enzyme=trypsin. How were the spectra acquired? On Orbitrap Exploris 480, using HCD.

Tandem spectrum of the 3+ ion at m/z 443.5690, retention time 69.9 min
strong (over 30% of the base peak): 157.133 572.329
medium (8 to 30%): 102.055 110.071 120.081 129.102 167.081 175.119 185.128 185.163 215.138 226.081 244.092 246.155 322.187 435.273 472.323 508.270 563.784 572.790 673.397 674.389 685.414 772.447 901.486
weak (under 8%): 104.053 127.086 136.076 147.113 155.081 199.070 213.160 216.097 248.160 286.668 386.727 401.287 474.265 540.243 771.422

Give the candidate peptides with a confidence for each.
1. ALENESIHIFR 0.99

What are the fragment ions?
ion	m/z
immonium E	102.055
immonium H	110.071
immonium F	120.081
a2	157.133
y1	175.119
b2	185.128
internal-EN-CO	216.097
internal-EN-H2O	226.081
internal-EN	244.092
y4++	286.668
y2	322.187
y6++	386.727
y3	435.273
y8++	508.270
y9-H2O++	563.784
y4	572.329
y9++	572.790
y5	685.414
y6	772.447
y7	901.486